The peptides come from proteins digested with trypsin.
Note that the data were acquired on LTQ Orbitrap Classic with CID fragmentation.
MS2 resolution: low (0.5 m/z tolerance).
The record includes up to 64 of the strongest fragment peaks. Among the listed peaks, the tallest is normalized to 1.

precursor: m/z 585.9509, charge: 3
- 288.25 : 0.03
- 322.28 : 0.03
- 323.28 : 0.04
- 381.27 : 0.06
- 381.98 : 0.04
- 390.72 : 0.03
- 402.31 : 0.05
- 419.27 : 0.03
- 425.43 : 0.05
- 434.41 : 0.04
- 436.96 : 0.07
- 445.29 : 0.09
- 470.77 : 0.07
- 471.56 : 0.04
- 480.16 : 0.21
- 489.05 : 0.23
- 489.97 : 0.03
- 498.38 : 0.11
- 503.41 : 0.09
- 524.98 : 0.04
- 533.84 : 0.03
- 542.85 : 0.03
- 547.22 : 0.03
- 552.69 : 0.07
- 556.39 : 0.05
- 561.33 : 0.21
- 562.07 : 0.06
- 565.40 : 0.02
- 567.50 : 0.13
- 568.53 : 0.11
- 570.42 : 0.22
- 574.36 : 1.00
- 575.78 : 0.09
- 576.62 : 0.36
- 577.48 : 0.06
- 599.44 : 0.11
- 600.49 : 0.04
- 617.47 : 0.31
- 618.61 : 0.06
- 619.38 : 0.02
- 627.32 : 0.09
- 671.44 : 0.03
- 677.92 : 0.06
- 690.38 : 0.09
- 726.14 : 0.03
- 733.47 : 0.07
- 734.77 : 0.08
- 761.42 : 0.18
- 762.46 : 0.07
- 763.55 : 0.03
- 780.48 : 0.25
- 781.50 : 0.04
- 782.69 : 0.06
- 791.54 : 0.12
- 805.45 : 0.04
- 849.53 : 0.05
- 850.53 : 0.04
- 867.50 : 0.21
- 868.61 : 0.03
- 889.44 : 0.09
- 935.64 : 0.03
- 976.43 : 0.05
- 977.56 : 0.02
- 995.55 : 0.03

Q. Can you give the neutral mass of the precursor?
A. From (m/z − 1.00728) × 3 we get 1754.831 Da.

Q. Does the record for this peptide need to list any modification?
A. No.

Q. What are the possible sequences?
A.
1. KNFNDAAQSYNTNIR (confident, 99%)

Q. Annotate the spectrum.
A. 617.47 y5, 780.48 y6, 489.05 b9 2+, 570.42 b10 2+, 867.50 y7, 761.42 b7, 791.54 b14 2+, 599.44 y5-H2O, 498.38 y8 2+, 889.44 b8, 503.41 y4, 445.29 b8 2+, 690.38 b6, 381.27 b7 2+, 618.61 y5 M+1, 677.92 b12 2+, 976.43 b9, 402.31 y3, 434.41 y7 2+, 600.49 y5-H2O M+1, 781.50 y6 M+1, 533.84 y9 2+, 288.25 y2, 995.55 y8, 868.61 y7 M+1

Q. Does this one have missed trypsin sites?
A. 1 left uncut: after K1.

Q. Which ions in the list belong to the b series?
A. b6, b7, b8, b9, b10, b12 and b14.